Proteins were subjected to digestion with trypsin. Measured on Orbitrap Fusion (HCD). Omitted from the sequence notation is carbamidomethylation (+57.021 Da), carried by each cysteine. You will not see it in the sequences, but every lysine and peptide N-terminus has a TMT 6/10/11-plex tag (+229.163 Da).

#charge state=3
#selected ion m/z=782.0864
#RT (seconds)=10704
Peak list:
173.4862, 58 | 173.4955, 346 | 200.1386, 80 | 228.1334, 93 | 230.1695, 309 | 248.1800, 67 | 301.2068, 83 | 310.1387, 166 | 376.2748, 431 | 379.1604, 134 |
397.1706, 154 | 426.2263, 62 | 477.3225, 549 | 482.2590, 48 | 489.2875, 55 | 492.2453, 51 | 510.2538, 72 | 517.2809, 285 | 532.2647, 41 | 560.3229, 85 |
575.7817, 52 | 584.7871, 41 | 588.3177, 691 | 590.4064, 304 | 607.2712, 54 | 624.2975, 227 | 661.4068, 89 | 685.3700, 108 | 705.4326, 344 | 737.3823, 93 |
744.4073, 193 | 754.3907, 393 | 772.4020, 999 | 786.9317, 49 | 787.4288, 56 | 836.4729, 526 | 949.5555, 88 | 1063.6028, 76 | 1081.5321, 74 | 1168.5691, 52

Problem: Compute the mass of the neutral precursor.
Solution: Evaluating 3 × (m/z − 1.00728) gives 2343.237 Da.

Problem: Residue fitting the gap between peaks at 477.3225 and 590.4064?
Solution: Gap 113.0839: leucine or isoleucine (L/I), residue mass 113.0841.

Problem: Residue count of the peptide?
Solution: Peptide length = 18 residues.

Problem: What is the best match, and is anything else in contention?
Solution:
- ASEAPSPPDSLNIMDITK, probability 99%

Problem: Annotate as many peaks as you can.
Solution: 772.4020 b6+; 588.3177 b4+; 477.3225 y2+; 836.4729 y5+; 376.2748 y1+; 754.3907 b6-H2O+; 705.4326 y4+; 230.1695 intact tag; 590.4064 y3+; 517.2809 b3+; 624.2975 int PPDSLN; 744.4073 a6+; 310.1387 int PPD; 397.1706 int SPPD; 685.3700 b5+; 228.1334 int LN; 949.5555 y6+; 560.3229 a4+; 301.2068 b1+; 200.1386 int LN-CO; 1063.6028 y7+; 1081.5321 b9+; 510.2538 int PPDSL; 787.4288 y12++ M+1; 489.2875 a3+; 1168.5691 b10+; 786.9317 y12++

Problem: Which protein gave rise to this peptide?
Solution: Titin (A0A480SN35), residues 15736 to 15753 (other genes whose proteins hold it: 19).